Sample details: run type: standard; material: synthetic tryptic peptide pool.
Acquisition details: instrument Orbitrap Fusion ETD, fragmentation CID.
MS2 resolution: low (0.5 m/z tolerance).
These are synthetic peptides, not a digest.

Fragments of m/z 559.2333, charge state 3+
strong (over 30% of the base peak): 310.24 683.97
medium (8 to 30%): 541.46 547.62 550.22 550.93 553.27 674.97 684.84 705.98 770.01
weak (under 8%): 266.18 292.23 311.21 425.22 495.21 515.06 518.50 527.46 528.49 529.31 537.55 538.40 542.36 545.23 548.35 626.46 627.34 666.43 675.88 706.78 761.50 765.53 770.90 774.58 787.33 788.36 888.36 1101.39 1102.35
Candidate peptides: {"HQFC(cam)SKTC(cam)SDDYK": "99%"}
Mods: carbamidomethylation on C4 and carbamidomethylation on C8
Chemical formula: C69H102N20O25S2
Theoretical neutral mass: 1674.6766 Da
Explained intensity: 56%
Observed mass: 1674.678 Da
Order taken from the database: F3-K6, C8-D10
Annotation: 683.97 b11(2+) | 310.24 y2 | 705.98 y11(2+) | 770.01 y12(2+) | 553.27 p-H2O(3+) | 674.97 b11-H2O(2+) | 626.46 b10(2+) | 266.18 b2 | 765.53 b12(2+) | 788.36 b6 | 292.23 y2-H2O | 545.23 a4 | 425.22 y3 | 888.36 y7 | 787.33 y6